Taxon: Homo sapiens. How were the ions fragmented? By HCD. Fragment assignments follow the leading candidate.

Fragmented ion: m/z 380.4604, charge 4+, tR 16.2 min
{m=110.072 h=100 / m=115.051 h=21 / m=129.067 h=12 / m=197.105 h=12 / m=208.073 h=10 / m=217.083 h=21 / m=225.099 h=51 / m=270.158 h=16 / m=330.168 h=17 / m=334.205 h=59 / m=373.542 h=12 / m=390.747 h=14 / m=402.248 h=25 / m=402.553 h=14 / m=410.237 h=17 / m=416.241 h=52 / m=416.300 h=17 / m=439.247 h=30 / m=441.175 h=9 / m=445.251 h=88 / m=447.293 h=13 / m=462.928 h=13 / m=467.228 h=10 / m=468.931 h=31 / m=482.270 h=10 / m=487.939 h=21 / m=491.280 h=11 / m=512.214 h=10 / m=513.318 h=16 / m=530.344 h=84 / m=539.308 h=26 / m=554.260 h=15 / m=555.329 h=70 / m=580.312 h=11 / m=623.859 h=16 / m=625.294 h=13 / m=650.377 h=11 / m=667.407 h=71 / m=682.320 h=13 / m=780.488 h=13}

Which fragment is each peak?
m/z 416.300: y3 +LRK
m/z 530.344: y4 +N
m/z 667.407: y5 +H
m/z 334.205: y5^2
m/z 780.488: y6 +I
m/z 390.747: y6^2
m/z 447.293: y7^2 +L
m/z 555.329: y9^2 +SE
m/z 623.859: y10^2 +H
m/z 416.241: y10^3
m/z 445.251: y11^3 +S
m/z 468.931: y12^3 +A
m/z 487.939: y13^3 +G
m/z 115.051: b2 +GG
m/z 513.318: y4-NH3
m/z 650.377: y5-NH3
m/z 129.067: internal GA
m/z 197.105: internal SH-CO
m/z 217.083: internal SE
m/z 225.099: internal SH
m/z 330.168: internal SEL
m/z 441.175: internal SHSE
m/z 467.228: internal HSEL
m/z 110.072: immonium H

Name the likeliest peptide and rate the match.
GGASHSELIHNLRK
How sure: 99%

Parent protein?
Protein-L-isoaspartate(D-aspartate) O-methyltransferase (PCMT1, P22061), residues 6 to 19.

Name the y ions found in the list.
y3, y4, y5, y6, y7, y9, y10, y11, y12 and y13.

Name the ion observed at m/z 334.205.
The peak at m/z 334.205 is the ion y5^2, which here means the last 5 residues (HNLRK), charge 2+.

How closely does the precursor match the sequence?
Expected m/z 380.4588; deviation +4.1 ppm.